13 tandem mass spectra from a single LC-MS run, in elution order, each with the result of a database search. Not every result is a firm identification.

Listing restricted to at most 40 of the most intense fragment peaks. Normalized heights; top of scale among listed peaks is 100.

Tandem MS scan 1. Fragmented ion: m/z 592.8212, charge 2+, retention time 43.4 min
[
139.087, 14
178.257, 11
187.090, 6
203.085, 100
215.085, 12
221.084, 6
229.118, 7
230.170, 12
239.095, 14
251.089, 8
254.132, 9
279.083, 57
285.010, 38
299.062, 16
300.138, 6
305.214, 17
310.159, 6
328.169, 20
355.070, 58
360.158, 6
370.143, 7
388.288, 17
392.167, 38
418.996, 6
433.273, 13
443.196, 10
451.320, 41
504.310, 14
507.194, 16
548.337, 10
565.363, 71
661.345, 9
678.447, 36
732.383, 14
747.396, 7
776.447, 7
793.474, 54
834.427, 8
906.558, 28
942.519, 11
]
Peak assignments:
- 215.085: b2-CH4SO
- 229.118: internal LD
- 251.089: a2
- 279.083: b2
- 305.214: intact tag
- 328.169: b3-CH4SO
- 360.158: internal MLD
- 392.167: b3
- 443.196: b4-CH4SO
- 451.320: y1
- 507.194: b4
- 548.337: y2-NH3
- 565.363: y2
- 678.447: y3
- 776.447: y4-NH3
- 793.474: y4
- 906.558: y5
Potential peptides:
1) M(ox)MLDLNK(tmtpro) | likely
2) MM(ox)LDLNK(tmtpro) | unlikely
Positional isomers that this scan does not fully resolve.

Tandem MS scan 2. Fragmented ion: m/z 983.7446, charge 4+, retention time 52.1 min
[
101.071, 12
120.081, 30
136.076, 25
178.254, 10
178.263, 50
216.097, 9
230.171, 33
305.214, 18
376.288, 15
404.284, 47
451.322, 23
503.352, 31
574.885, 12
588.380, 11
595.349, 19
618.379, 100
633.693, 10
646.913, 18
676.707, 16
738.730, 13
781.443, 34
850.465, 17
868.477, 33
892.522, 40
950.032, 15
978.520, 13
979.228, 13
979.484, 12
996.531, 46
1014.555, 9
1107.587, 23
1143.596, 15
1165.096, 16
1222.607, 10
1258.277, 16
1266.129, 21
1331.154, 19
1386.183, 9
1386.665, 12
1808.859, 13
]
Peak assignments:
- 101.071: immonium Q
- 120.081: immonium F
- 136.076: immonium Y
- 216.097: internal SQ
- 305.214: intact tag
- 376.288: a1
- 404.284: b1
- 451.322: y1
- 503.352: b2
- 574.885: y5^2
- 595.349: y11^3
- 618.379: b3
- 633.693: y12^3
- 646.913: y7^2
- 676.707: y13^3
- 738.730: y15^3
- 781.443: b4
- 850.465: b5-H2O
- 868.477: b5
- 892.522: y11^2
- 950.032: y12^2
- 978.520: b6-H2O
- 979.228: precursor-NH3^4
- 979.484: precursor-NH3^4 isotope
- 996.531: b6
- 1014.555: y13^2
- 1107.587: y15^2
- 1143.596: b7
- 1165.096: y16^2
- 1222.607: y17^2
- 1266.129: y18^2
- 1386.183: y20-NH3^2
Potential peptides:
1) (tmtpro)-VVDYSQFQESDDADEDYGRDSGPPAK(tmtpro)K(tmtpro) isolated at M+1 | confident
Molecular formula: C152[13C]21H263N37[15N]6O60; Calculated monoisotopic mass: 3929.9377 Da; Intensity explained: 82%

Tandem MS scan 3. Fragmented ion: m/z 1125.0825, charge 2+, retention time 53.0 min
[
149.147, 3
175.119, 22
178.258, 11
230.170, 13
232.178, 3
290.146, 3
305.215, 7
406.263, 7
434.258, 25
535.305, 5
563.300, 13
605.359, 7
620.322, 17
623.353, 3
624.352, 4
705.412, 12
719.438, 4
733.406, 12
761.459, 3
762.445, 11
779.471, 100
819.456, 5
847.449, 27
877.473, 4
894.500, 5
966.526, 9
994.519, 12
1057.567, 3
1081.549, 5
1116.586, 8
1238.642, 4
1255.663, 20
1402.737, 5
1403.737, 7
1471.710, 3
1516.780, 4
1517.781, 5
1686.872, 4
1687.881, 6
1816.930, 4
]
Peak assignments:
- 175.119: y1
- 290.146: y2
- 305.215: intact tag
- 406.263: a1
- 434.258: b1
- 535.305: a2
- 563.300: b2
- 605.359: internal DGK(tmtpro)
- 620.322: b3
- 705.412: a4
- 733.406: b4
- 761.459: y4-H2O
- 762.445: y4-NH3
- 779.471: y4
- 819.456: a5
- 847.449: b5
- 877.473: y5-NH3
- 894.500: y5
- 966.526: a6
- 994.519: b6
- 1057.567: y6
- 1116.586: precursor-NH3^2
- 1238.642: y8-NH3
- 1255.663: y8
- 1402.737: y9
- 1403.737: y9 isotope
- 1516.780: y10
- 1517.781: y10 isotope
- 1686.872: y12
- 1687.881: y12 isotope
Potential peptides:
1) (tmtpro)-EEGLNFPTYDGK(tmtpro)DR | probable
Molecular formula: C87[13C]14H155N21[15N]4O32; Calculated monoisotopic mass: 2248.1621 Da; Intensity explained: 87%; Peptide ends: one end was not made by the enzyme

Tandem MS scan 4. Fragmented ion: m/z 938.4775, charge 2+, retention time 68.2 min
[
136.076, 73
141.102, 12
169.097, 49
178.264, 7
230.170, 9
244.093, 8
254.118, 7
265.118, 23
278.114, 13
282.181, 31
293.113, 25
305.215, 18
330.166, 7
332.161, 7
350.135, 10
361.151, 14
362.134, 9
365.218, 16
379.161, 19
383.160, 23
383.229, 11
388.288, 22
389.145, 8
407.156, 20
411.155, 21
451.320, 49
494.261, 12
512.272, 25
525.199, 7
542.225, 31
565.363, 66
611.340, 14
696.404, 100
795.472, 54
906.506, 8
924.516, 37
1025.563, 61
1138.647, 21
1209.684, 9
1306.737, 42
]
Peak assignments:
- 136.076: immonium Y
- 141.102: internal PA-CO
- 169.097: internal PA
- 244.093: internal EGG
- 265.118: a2
- 278.114: internal GGY
- 282.181: internal PAL
- 293.113: b2
- 305.215: intact tag
- 330.166: internal TEV
- 332.161: internal YPA
- 350.135: b3
- 379.161: a4
- 383.229: internal PALT
- 389.145: b4-H2O
- 407.156: b4
- 451.320: y1
- 512.272: internal PALTE
- 565.363: y2
- 611.340: internal PALTEV
- 696.404: y3
- 795.472: y4
- 906.506: y5-H2O
- 924.516: y5
- 1025.563: y6
- 1138.647: y7
- 1209.684: y8
- 1306.737: y9
Potential peptides:
1) YEGGYPALTEVMNK(tmtpro) | confident
Molecular formula: C78[13C]7H131N17[15N]2O26S; Calculated monoisotopic mass: 1874.9409 Da; Intensity explained: 82%

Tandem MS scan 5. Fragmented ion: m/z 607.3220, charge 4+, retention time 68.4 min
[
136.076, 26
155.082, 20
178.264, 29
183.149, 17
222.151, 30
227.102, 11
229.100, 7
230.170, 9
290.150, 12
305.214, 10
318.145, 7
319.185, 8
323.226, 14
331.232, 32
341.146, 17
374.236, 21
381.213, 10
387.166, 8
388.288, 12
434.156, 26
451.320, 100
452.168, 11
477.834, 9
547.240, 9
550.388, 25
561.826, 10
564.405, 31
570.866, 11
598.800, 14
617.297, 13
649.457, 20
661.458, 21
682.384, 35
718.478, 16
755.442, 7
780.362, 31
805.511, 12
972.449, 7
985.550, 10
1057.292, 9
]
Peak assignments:
- 136.076: immonium Y
- 155.082: internal PG
- 227.102: internal PE
- 305.214: intact tag
- 318.145: internal PGY
- 331.232: y3^2
- 341.146: internal NPE
- 451.320: y1
- 561.826: y8^2
- 564.405: y2
- 661.458: y3
- 682.384: b4-H3PO4
- 718.478: y4
- 780.362: b4
- 805.511: y5
Potential peptides:
1) (tmtpro)-S(ph)PPNPENIAPGYSGPLK(tmtpro) | probable
Molecular formula: C94[13C]14H171N22[15N]4O34P; Calculated monoisotopic mass: 2425.2540 Da; Intensity explained: 52%

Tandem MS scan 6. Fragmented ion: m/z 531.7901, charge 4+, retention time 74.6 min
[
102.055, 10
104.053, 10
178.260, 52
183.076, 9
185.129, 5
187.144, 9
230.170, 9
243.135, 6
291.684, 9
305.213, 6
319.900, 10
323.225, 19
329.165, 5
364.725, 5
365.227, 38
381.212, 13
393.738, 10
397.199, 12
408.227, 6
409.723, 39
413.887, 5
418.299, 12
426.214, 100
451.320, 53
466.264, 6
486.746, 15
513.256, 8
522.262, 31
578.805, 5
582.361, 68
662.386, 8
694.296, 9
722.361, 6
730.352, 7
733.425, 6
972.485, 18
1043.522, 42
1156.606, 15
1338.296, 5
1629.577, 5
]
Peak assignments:
- 102.055: immonium E
- 104.053: immonium M
- 185.129: internal AI
- 187.144: a2
- 243.135: internal IE
- 291.684: y2^2
- 305.213: intact tag
- 451.320: y1
- 486.746: b8^2
- 513.256: b9-H2O^2
- 522.262: b9^2
- 578.805: b10^2
- 582.361: y2
- 722.361: b13^2
- 730.352: b6
- 972.485: b8
- 1043.522: b9
- 1156.606: b10
Potential peptides:
1) TIRPM(ox)DIEAIEASVMK(tmtpro) | likely
2) TIRP(ox)MDIEAIEASVMK(tmtpro) | unlikely
Positional isomers that this scan does not fully resolve.

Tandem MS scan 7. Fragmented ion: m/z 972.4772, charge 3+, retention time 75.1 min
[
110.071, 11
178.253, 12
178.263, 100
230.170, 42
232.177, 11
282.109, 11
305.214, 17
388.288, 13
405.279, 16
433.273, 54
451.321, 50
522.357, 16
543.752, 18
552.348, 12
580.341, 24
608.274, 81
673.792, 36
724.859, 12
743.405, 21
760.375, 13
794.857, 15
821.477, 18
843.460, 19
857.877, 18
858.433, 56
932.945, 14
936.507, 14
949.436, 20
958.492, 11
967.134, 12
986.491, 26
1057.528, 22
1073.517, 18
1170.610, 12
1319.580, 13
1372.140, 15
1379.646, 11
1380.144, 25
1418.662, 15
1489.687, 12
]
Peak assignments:
- 305.214: intact tag
- 405.279: a1
- 433.273: b1
- 451.321: y1
- 522.357: y2
- 552.348: a2
- 580.341: b2
- 743.405: b3
- 821.477: y5
- 858.433: b4
- 936.507: y6
- 958.492: a5
- 986.491: b5
- 1057.528: b6
- 1170.610: b7
- 1319.580: y9
- 1418.662: y10
- 1489.687: y11
Potential peptides:
1) (tmtpro)-QFYDQALQQAVMDDDANNAK(tmtpro) and a sodium ion in place of a proton (+21.982 Da), position not fixed by the fragments | probable

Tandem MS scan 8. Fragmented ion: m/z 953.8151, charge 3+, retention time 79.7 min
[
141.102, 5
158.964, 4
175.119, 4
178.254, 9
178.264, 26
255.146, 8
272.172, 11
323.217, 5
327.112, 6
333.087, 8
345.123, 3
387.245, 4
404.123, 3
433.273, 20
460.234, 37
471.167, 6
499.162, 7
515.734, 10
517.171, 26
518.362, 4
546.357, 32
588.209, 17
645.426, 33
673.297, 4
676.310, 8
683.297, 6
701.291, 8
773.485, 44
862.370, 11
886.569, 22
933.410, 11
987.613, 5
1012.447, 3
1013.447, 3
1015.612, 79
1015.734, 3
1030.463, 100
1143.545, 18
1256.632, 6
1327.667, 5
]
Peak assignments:
- 175.119: y1
- 255.146: y2-NH3
- 272.172: y2
- 327.112: internal PSC(cam)-H2O
- 333.087: internal C(cam)GD
- 345.123: internal PSC(cam)
- 404.123: internal C(cam)GDA
- 433.273: b1
- 460.234: y4
- 515.734: y10^2
- 517.171: internal PSC(cam)GD
- 518.362: a2
- 546.357: b2
- 588.209: internal PSC(cam)GDA
- 645.426: b3
- 676.310: y6
- 773.485: b4
- 862.370: y8
- 886.569: b5
- 933.410: y9
- 987.613: a6
- 1012.447: y10-H2O
- 1013.447: y10-H2O isotope
- 1015.612: b6
- 1030.463: y10
- 1143.545: y11
- 1256.632: y12
- 1327.667: y13
Potential peptides:
1) (tmtpro)-QLVQLEPSC(cam)GDALLPAGETDGMPR isolated at M+1 | confident
Molecular formula: C115[13C]7H201N31[15N]2O41S2; Calculated monoisotopic mass: 2857.4275 Da; Intensity explained: 86%

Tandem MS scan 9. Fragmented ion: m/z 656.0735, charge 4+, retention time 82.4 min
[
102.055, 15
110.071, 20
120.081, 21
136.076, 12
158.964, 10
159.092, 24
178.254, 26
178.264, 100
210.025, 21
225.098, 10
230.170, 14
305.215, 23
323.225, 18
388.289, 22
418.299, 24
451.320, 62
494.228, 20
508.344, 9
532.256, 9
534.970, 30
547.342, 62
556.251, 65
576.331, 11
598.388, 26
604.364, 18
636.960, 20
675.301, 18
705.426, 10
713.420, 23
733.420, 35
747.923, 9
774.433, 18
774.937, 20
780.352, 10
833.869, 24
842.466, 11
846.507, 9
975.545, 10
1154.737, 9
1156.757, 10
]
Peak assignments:
- 102.055: immonium E
- 110.071: immonium H
- 120.081: immonium F
- 159.092: immonium W
- 225.098: internal SH
- 305.215: intact tag
- 418.299: b1
- 451.320: y1
- 547.342: b2
- 598.388: y2
- 705.426: a3
- 713.420: y3
- 733.420: b3
- 780.352: y10^2
- 833.869: b11^2
- 842.466: y4
- 846.507: b4
- 975.545: b5
Potential peptides:
1) (tmtpro)-IEWLESHQDADIEDFK(tmtpro) plus a calcium ion in place of two protons (+37.947 Da), site not determined | probable

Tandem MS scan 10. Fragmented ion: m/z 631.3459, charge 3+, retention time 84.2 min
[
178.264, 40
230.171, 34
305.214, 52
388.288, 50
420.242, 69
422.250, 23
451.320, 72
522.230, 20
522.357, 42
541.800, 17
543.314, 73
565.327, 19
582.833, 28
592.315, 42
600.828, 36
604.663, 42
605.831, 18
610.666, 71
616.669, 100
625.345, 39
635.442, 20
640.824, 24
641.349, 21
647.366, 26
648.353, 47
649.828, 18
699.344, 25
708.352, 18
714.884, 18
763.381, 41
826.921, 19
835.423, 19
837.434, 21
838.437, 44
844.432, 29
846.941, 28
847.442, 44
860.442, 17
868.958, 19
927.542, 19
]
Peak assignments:
- 305.214: intact tag
- 420.242: b1
- 451.320: y1
- 522.357: y2
- 565.327: y7^2
- 625.345: precursor-H2O^3
- 635.442: y3
- 648.353: b3
- 763.381: b4
Potential peptides:
1) (tmtpro)-DIDDLELTLAK(tmtpro) + a calcium ion in place of two protons (+37.947 Da) (site open) | probable

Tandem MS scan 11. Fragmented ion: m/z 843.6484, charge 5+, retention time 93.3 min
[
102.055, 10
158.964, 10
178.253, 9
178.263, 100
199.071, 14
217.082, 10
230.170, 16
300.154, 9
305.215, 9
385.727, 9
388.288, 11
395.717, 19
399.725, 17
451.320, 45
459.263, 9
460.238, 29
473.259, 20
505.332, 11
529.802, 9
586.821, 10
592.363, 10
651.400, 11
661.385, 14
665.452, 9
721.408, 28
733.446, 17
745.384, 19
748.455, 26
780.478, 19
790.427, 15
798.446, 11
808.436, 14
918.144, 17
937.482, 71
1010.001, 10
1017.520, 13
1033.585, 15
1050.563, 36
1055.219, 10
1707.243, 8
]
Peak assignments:
- 102.055: immonium E
- 199.071: internal SE-H2O
- 217.082: internal SE
- 300.154: internal IGE
- 305.215: intact tag
- 451.320: y1
- 505.332: b2
- 592.363: b3
- 651.400: y3
- 721.408: b4
- 733.446: y8^2
- 748.455: y4
- 790.427: b5-H2O
- 808.436: b5
- 937.482: b6
- 1017.520: y22^3
- 1033.585: y7
- 1050.563: b7
- 1055.219: y23^3
Potential peptides:
1) (tmtpro)-SLSESELIGELSADFDRSTYQDK(tmtpro)PSTPAEK(tmtpro) isolated at M+1 | probable
Molecular formula: C165[13C]21H297N39[15N]6O64; Calculated monoisotopic mass: 4212.1896 Da; Intensity explained: 50%

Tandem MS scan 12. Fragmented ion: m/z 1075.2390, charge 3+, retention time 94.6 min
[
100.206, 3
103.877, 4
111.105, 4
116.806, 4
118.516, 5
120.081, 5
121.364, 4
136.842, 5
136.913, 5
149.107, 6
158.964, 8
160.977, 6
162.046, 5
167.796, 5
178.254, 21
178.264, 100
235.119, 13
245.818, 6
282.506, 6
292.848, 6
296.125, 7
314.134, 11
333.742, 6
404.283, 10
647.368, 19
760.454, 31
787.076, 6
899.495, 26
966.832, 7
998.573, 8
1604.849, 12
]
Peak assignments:
- 120.081: immonium F
- 296.125: internal PTD-H2O
- 314.134: internal PTD
- 404.283: b1
- 647.368: b3
- 760.454: b4
- 899.495: y8
Potential peptides:
1) (tmtpro)-VQDLPTDVQTAFPHELEVPVLSEAQR isolated at M+1 | possible

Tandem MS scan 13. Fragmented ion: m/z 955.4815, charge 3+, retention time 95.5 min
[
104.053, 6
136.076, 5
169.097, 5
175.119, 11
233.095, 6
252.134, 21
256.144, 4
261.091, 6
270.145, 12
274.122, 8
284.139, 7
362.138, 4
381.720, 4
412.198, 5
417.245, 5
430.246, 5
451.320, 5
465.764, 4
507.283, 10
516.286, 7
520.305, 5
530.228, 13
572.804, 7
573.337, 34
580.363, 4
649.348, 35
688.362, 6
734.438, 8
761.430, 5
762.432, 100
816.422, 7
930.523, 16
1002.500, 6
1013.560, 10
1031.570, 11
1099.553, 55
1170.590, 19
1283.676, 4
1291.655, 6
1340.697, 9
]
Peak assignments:
- 104.053: immonium M
- 169.097: internal PA
- 175.119: y1
- 233.095: internal TM
- 252.134: internal PAT-H2O
- 256.144: internal PW-CO
- 261.091: internal ME
- 270.145: internal PAT
- 284.139: internal PW
- 362.138: internal TME
- 412.198: internal PWQ
- 417.245: y3
- 520.305: b2
- 530.228: internal PATME
- 573.337: y5
- 649.348: b3
- 688.362: y6
- 734.438: a4
- 762.432: b4
- 816.422: y7
- 930.523: b6
- 1002.500: y8
- 1013.560: b7-H2O
- 1031.570: b7
- 1099.553: y9
- 1170.590: y10
- 1283.676: y11
- 1291.655: b9
- 1340.697: y12
Potential peptides:
1) (tmtpro)-SQELPATMEMTGLAPWQDGVLER isolated at M+1 | confident
Molecular formula: C118[13C]7H200N30[15N]2O40S2; Calculated monoisotopic mass: 2862.4217 Da; Intensity explained: 87%

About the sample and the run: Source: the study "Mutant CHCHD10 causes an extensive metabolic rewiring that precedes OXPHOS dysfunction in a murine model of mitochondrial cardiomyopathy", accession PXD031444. The sample originates from Mus musculus. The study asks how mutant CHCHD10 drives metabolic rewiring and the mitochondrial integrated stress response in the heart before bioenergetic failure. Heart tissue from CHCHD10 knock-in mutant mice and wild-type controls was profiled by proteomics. Sample details: material: heart. The proteins had been digested by trypsin. How were the spectra acquired? On Orbitrap Fusion Lumos, using HCD.